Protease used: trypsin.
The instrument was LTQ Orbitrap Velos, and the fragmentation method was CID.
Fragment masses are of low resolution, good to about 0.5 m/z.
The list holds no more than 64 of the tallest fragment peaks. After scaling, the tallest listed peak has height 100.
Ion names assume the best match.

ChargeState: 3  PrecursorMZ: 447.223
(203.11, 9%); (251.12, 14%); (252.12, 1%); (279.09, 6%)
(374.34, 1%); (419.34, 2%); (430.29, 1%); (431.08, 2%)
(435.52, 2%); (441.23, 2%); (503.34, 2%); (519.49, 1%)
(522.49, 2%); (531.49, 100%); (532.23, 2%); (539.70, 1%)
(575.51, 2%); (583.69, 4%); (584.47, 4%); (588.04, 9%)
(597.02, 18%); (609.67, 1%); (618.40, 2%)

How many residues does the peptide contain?
12 residues in total.

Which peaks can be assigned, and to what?
618.40 (y6); 531.49 (y10^2); 597.02 (y11^2 +M); 279.09 (b2 +FM); 522.49 (y10-H2O^2); 588.04 (y11-H2O^2); 251.12 (a2)

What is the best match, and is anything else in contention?
FMSDKLDEAGVK (prob. 99%)